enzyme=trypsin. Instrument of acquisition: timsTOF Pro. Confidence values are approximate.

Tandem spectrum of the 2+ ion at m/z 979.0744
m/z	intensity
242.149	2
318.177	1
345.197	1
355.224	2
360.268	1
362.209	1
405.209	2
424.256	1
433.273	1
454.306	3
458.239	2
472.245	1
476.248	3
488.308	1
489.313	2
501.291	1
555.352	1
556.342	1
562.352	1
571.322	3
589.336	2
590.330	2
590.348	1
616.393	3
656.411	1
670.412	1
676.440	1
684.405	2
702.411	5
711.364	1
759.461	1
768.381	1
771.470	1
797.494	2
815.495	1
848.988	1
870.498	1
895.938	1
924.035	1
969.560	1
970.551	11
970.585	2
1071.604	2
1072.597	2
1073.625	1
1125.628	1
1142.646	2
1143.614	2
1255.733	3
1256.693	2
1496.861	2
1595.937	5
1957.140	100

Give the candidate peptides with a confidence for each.
1) LFTVGAILATPQEKEVLK, 99%

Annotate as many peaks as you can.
{"p+": 1957.140, "y8+": 970.551, "b7+": 702.411, "y15+": 1595.937, "y11+": 1255.733, "b6-H2O+": 571.322, "y5+": 616.393, "y10+": 1142.646, "b6+": 589.336, "b8-H2O+": 797.494, "b7-H2O+": 684.405, "y9+": 1071.604, "internal GAI": 242.149, "y14+": 1496.861, "y4+": 488.308, "y16++": 848.988, "b3+": 362.209, "y10-NH3+": 1125.628, "internal PQEKEV": 711.364, "b8+": 815.495, "b10-H2O+": 969.560}

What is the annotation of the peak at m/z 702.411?
Peak at m/z 702.411, assigned b7+: the first 7 residues (LFTVGAI), charge 1+.

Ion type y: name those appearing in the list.
y4, y5, y8, y9, y10, y11, y14, y15 and y16.

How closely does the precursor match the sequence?
From the calculated m/z, 979.0721, an error of +2.4 ppm follows.